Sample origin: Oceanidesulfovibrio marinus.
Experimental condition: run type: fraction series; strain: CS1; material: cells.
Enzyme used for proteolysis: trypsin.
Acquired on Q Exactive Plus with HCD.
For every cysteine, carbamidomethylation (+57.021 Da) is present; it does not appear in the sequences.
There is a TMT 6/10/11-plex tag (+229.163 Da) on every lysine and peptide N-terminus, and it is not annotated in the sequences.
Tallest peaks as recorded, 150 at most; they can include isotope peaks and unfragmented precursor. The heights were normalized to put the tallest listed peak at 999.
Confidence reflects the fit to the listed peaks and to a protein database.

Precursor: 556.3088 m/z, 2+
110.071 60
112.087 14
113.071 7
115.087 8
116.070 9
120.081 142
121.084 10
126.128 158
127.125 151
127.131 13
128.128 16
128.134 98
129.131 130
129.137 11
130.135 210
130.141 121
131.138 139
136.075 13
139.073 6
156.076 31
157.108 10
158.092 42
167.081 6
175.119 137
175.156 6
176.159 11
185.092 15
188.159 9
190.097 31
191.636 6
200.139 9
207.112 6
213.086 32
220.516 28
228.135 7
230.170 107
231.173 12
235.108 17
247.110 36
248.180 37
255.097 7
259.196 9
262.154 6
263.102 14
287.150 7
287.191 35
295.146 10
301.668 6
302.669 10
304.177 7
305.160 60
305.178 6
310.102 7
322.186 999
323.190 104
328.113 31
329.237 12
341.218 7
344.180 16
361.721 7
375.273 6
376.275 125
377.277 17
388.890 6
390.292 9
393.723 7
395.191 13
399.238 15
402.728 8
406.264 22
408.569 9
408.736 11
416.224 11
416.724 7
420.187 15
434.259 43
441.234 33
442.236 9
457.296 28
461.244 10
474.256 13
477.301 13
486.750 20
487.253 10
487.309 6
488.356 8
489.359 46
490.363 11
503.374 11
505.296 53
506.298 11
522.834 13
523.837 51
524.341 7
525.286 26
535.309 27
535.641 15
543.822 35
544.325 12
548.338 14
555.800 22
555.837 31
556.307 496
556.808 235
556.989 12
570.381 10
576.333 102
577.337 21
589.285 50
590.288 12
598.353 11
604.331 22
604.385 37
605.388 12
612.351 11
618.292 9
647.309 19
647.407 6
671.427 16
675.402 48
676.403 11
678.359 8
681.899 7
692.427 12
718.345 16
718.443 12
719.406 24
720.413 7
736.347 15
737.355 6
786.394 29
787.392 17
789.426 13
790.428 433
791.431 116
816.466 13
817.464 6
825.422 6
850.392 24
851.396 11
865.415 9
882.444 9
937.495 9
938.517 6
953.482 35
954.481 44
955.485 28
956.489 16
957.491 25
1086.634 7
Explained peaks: y2 322.186, precursor++ 556.307, b6 790.428, precursor++ iso1 556.808, reporter 130.135, reporter 126.128, reporter 127.125, imm. F 120.081, reporter 131.138, y1 175.119, reporter 129.131, reporter 130.141, b6 iso1 791.431, tag ion 230.170, y2 iso1 323.190, b4 576.333, reporter 128.134, y2-NH3 305.160, b3 505.296, b5 675.402, b2 434.259, y1-NH3 158.092, b1 287.191, a2 406.264, b4 iso1 577.337, DF-CO internal 235.108, reporter 128.128, y3-NH3 420.187, DF internal 263.102, imm. R-NH3 112.087, a4 548.338, reporter 127.131, a3 477.301, tag ion iso1 231.173, b5 iso1 676.403, b3 iso1 506.298, reporter 129.137, y1-H2O 157.108, imm. F iso1 121.084, b7 937.495, a1 259.196, y6 678.359, y2-H2O 304.177, a5 647.407, y7 825.422
Rank 1: GFAAVDFR - 99%
Mods: only the fixed ones
Formula: C49[13C]4H79N12[15N]O13
Calculated mass: 1110.6025 Da
Share of listed intensity explained: 71%
Bond coverage: 7 of 7
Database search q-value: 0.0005
Protein: Phosphate transporter (DQK91_16100, A0A6P1ZE00)
Residues: 371-378
Organism: Oceanidesulfovibrio marinus
Precursor neutral mass: 1110.603 Da